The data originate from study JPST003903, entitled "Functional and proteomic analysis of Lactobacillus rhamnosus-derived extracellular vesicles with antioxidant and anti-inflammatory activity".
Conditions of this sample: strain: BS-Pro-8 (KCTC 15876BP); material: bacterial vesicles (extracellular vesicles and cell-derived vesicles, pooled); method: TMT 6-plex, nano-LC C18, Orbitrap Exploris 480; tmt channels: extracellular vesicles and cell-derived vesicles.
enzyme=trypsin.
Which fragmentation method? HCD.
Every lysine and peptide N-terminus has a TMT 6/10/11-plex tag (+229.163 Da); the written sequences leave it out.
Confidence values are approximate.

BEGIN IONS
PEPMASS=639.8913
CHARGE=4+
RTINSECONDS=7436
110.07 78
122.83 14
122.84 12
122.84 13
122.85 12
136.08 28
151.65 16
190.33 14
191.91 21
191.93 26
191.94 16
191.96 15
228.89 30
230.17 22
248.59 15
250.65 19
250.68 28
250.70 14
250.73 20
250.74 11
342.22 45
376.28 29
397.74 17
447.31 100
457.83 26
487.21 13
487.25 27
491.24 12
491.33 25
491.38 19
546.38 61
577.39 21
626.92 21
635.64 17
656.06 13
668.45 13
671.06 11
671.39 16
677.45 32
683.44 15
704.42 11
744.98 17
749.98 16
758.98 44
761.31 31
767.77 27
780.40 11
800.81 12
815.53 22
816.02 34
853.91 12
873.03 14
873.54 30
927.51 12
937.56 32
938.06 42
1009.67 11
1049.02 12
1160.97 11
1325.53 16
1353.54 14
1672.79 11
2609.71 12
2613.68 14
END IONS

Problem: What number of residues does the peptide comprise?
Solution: Number of residues: 17.

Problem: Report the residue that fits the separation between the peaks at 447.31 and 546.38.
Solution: That is a gap of 99.07, so it matches valine (V) (residue mass 99.07).

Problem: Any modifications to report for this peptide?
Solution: Yes, the peptide is modified: deamidation on N12.

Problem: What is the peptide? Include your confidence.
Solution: ITIKPAAVTYLN(deam)EHVAK (firm)

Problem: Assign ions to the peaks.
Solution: 447.31 [y2], 110.07 [Imm-H], 546.38 [y3], 342.22 [y4++], 758.98 [b10++], 938.06 [b13++ isotope], 937.56 [b13++], 677.45 [b9++], 376.28 [y1], 136.08 [Imm-Y], 457.83 [b4++], 230.17 [intact tag], 815.53 [b11++], 626.92 [b8++], 577.39 [b7++], 635.64 [precursor-NH3++++], 397.74 [y5-H2O++], 749.98 [b10-H2O++], 683.44 [y4], 873.03 [b12++], 668.45 [b9-H2O++], 927.51 [y6], 671.06 [b14+++]

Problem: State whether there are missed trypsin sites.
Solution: Zero missed sites.